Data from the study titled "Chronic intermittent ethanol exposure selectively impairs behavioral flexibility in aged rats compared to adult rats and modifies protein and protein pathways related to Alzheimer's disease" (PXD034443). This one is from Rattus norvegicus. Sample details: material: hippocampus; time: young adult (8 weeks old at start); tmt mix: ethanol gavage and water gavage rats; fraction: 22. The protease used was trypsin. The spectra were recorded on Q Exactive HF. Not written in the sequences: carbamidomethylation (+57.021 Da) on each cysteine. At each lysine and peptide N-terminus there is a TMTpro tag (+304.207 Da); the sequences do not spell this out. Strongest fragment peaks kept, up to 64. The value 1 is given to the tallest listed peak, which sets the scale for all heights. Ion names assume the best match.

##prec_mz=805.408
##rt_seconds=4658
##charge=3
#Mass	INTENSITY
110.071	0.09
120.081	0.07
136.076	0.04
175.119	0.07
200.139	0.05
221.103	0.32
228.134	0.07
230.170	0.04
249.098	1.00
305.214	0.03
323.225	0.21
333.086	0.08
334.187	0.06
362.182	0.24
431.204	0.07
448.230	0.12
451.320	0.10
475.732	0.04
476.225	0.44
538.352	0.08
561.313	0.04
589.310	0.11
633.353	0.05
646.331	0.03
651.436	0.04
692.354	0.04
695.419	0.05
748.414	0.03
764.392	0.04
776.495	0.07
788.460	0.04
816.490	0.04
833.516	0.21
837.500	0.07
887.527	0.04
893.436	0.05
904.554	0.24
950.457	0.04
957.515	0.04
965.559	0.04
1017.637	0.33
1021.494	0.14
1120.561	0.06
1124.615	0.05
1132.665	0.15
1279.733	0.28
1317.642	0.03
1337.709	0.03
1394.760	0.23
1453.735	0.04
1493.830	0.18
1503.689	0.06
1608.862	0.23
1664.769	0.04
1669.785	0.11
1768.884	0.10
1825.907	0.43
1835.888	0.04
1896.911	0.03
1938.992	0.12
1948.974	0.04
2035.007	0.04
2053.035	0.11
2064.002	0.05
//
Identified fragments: nothing assigned
Peptide: unassigned
Precursor neutral mass: 2413.202 Da